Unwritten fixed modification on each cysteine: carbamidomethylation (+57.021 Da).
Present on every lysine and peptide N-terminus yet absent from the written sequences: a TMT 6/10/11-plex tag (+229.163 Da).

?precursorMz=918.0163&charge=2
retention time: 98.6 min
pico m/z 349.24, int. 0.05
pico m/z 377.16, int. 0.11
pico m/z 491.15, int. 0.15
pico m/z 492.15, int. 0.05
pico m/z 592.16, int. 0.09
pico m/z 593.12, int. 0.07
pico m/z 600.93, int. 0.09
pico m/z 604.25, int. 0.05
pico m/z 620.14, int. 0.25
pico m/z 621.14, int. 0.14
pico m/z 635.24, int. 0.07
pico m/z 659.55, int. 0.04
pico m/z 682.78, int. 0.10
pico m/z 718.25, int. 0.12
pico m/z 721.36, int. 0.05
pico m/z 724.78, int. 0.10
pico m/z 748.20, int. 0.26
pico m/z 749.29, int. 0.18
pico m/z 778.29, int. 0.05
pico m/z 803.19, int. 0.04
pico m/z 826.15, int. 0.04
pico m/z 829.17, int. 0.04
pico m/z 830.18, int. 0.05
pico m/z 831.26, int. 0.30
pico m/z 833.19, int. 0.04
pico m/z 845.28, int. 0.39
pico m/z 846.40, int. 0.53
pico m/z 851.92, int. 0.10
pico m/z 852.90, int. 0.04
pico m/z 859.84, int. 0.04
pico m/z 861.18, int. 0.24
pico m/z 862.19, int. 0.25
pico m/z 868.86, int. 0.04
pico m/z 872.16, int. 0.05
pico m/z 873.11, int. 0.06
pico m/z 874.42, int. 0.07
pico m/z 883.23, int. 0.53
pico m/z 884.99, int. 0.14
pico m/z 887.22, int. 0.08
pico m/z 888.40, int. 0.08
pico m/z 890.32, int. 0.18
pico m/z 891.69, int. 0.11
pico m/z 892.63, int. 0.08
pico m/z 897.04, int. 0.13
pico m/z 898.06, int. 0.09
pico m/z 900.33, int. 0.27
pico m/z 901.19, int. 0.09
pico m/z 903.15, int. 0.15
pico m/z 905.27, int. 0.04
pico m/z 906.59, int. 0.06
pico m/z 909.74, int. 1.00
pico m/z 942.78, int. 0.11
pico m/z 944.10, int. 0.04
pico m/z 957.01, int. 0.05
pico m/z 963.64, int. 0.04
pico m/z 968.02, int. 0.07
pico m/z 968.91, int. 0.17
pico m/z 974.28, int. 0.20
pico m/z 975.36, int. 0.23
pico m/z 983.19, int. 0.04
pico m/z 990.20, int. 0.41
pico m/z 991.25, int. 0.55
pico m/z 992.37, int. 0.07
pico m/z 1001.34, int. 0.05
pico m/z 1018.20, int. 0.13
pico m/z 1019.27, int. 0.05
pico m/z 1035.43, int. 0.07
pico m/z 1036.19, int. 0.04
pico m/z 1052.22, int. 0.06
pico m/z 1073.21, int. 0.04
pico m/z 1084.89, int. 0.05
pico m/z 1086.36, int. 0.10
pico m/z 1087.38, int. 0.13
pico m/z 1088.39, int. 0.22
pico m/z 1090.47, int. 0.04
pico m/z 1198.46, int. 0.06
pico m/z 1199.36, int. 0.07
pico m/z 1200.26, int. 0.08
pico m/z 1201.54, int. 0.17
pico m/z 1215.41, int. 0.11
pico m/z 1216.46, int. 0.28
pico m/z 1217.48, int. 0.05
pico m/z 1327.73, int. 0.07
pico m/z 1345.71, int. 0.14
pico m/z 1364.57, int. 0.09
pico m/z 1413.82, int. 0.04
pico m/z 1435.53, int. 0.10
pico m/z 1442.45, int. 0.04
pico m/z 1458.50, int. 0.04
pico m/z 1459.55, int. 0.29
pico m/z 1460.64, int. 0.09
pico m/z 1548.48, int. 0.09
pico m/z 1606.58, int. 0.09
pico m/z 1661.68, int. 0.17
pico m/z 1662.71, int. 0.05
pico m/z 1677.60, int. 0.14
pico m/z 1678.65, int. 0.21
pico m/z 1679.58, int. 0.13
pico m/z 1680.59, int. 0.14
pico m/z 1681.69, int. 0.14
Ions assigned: 377.16 = b1, 491.15 = b2, 492.15 = b2 M+1, 592.16 = a3, 620.14 = b3, 635.24 = y5, 748.20 = b4 or y6, 833.19 = a5, 845.28 = y7, 861.18 = b5, 909.74 = precursor-17^2, 974.28 = y8, 990.20 = b6, 1087.38 = y9 or b7, 1198.46 = y10-17, 1200.26 = b8, 1215.41 = y10, 1458.50 = y12
What it could be:
1. FNEQIEPIYALLR (99%)
PTMs: only the fixed ones; Chemical formula: C83[13C]4H136N19[15N]O23; Mass error: -0.6 ppm; Share of listed intensity explained: 28%; Bonds covered: 6 of 12; Precursor neutral mass: 1834.018 Da

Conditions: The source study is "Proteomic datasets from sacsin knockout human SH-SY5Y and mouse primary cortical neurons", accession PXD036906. The material is from Mus musculus. Digestion enzyme: trypsin. Fragmentation technique: CID. The fragment scans are low resolution (about ±0.5 m/z).